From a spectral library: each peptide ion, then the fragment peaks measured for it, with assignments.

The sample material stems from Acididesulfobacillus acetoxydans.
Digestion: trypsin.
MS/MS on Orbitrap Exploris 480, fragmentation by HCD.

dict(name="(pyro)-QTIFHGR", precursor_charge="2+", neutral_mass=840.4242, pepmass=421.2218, mz=[101.071,104.053,110.072,112.087,116.071,120.081,129.103,136.076,153.067,158.094,159.113,171.150,173.130,175.120,184.108,185.105,185.166,194.093,210.089,212.105,232.142,233.094,241.120,257.138,258.091,258.639,280.166,285.135,286.087,288.276,298.175,307.176,308.168,309.165,315.182,326.169,328.131,352.174,369.201,373.152,411.727,412.220,458.263,483.277,499.242,504.293,516.271,542.293,563.296,582.307,587.126,610.297,611.322,615.388,629.361,630.357,635.336,655.376,660.306,677.340,712.377,740.383,742.371,744.362], I=[37,48,257,35,36,384,185,444,68,25,79,27,30,266,153,254,64,96,1000,159,526,44,64,46,121,314,95,71,153,26,53,25,145,30,40,31,119,46,750,163,153,222,27,48,58,31,887,36,151,57,27,56,53,36,360,125,35,70,74,139,40,43,45,27], annotation=["Q immonium","","H immonium","R-NH3 immonium","","F immonium","","","","y1-NH3","","","","y1","","","","","","","y2","","","","","y4^2","","int. FH","","","a3","","","","y5^2","b3","","y3-NH3","y3","","","precursor-H2O^2","","","y4-NH3","","y4","","","a5","","b5","","","y5","","","","","","","","",""])
Conf.: confident, 99%